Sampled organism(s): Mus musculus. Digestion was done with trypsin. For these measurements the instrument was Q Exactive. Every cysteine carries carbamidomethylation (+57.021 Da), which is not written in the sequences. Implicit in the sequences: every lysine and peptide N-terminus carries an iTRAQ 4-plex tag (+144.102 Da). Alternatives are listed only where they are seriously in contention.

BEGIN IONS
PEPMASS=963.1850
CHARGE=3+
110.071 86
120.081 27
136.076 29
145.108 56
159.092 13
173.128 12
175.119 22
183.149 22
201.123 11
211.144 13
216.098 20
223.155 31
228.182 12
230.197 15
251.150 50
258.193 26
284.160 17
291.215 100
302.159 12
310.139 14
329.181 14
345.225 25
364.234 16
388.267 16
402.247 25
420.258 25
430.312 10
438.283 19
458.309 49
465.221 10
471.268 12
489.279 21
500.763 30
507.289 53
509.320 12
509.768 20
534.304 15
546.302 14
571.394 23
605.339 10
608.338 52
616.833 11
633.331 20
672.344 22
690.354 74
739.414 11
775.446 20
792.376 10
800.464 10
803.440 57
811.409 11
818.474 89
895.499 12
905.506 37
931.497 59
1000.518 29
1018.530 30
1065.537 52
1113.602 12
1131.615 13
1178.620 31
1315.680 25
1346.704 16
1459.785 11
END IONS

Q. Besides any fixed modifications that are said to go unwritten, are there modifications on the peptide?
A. Nope.

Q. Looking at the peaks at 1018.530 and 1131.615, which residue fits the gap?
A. The peaks are 113.085 apart, matching leucine or isoleucine (L/I) with residue mass 113.084.

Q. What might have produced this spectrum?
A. LSGSGSGLQSLTNILHLCSPLTSEK, 99%

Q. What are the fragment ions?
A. imm H at 110.071 | cleaved tag at 145.108 | int(SL-CO) at 173.128 | int(PL-CO) at 183.149 | int(SL) at 201.123 | int(PL) at 211.144 | int(QS) at 216.098 | int(LH-CO) at 223.155 | a1 at 230.197 | int(LH) at 251.150 | b1 at 258.193 | y1 at 291.215 | int(LQS) at 329.181 | b2 at 345.225 | int(ILH) at 364.234 | b3 at 402.247 | y2 at 420.258 | b4-H2O at 471.268 | b4 at 489.279 | y3 at 507.289 | b5 at 546.302 | a6 at 605.339 | y4 at 608.338 | b6 at 633.331 | b7-H2O at 672.344 | b7 at 690.354 | a8 at 775.446 | y6-H2O at 800.464 | b8 at 803.440 | y6 at 818.474 | y7 at 905.506 | b9 at 931.497 | b10-H2O at 1000.518 | b10 at 1018.530 | y8 at 1065.537 | b11-H2O at 1113.602 | b11 at 1131.615 | y9 at 1178.620 | y10 at 1315.680 | b13 at 1346.704 | b14 at 1459.785

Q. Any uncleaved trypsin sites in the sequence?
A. No.

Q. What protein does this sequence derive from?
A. Lysosomal Pro-X carboxypeptidase (Prcp, Q7TMR0), residues 245 to 269.